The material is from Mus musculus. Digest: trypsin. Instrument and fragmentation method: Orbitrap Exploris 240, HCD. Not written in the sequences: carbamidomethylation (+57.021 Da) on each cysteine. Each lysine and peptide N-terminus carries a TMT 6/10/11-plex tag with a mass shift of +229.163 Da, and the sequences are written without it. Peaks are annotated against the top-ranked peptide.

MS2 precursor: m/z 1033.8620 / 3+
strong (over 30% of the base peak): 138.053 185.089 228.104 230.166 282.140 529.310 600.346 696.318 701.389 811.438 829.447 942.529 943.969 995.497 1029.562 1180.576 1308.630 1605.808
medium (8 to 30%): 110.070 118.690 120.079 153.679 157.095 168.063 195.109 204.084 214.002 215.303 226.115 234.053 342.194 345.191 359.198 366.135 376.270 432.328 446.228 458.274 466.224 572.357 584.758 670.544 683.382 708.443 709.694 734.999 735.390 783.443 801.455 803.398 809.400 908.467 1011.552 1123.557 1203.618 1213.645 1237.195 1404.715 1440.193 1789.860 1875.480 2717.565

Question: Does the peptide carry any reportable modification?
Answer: No.

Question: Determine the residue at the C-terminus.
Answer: Arginine, symbol R.

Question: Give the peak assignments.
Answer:
int. SP-CO 157.095
int. SP 185.089
int. PP 195.109
whole tag 230.166
int. PSP 282.140
b1 345.191
y3 359.198
y4 446.228
b2 458.274
int. PSPPS 466.224
b3 529.310
b4 600.346
b5-H2O 683.382
y6 696.318
b5 701.389
a6 801.455
y15(2+) 803.398
y7 809.400
b6-H2O 811.438
b6 829.447
y8 908.467
b7 942.529
y18(2+) 943.969
y9 995.497
b8-H2O 1011.552
b8 1029.562
y10 1123.557
y11 1180.576
b10 1213.645
y12 1308.630
y15 1605.808
y17 1789.860

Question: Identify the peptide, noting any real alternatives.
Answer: DLAATQISPSPPSPSIQGQSVLSYSPSR, probability 99%

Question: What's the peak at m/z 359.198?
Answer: That's y3 at m/z 359.198, in other words the last 3 residues (PSR), charge 1+.